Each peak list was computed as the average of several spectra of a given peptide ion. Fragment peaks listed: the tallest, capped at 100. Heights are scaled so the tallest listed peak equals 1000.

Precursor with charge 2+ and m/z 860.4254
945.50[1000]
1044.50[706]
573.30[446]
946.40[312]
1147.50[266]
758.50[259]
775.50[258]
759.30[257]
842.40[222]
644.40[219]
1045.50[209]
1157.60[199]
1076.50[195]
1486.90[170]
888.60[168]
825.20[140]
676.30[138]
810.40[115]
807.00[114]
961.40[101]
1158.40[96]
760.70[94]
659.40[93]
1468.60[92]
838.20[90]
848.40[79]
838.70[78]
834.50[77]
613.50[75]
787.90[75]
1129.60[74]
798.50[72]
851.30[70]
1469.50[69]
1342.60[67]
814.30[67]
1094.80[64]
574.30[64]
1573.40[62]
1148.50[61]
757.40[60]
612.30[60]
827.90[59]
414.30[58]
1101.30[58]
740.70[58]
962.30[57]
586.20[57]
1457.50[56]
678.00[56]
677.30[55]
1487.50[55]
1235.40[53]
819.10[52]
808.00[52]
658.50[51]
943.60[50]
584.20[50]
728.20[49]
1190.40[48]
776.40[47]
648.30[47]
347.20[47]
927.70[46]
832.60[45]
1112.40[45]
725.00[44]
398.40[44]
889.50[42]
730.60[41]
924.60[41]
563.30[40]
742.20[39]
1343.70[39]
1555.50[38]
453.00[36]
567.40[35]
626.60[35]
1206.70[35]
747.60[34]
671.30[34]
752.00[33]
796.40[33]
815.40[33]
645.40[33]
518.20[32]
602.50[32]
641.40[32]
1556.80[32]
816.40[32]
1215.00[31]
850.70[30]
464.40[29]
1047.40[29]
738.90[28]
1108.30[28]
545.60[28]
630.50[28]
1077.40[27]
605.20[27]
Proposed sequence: VYDGQIVGEDAPEISK (prob. 0.99)
Mods: none
Calculated mass: 1718.8363 Da
Share of listed intensity explained: 61%
Backbone bonds with an ion: 10 of 15
Taxon: Schizosaccharomyces pombe
Order taken from the database: V1-D3, G4-Q5, P12-E13, S15-K16
Assigned peaks:
347.20 → y3
573.30 → y5
644.40 → y6
888.60 → y8
945.50 → y9
1044.50 → y10
1157.60 → y11
1342.60 → y13
563.30 → b5
676.30 → b6
775.50 → b7
961.40 → b9
1076.50 → b10
1147.50 → b11
1486.90 → b14
659.40 → b6-17
757.40 → b7-18
758.50 → b7-17
1129.60 → b11-18
1468.60 → b14-18
1556.80 → b15-17
648.30 → a6
574.30 → y5 isotope
645.40 → y6 isotope
677.30 → b6 isotope
776.40 → b7 isotope
889.50 → y8 isotope
946.40 → y9 isotope
962.30 → b9 isotope
1045.50 → y10 isotope
1077.40 → b10 isotope
1148.50 → b11 isotope
1158.40 → y11 isotope
1343.70 → y13 isotope
1469.50 → b14-18 isotope

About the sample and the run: The sample was prepared from Schizosaccharomyces pombe. These are CID spectra. Fragment masses are of low resolution, good to about 0.5 m/z.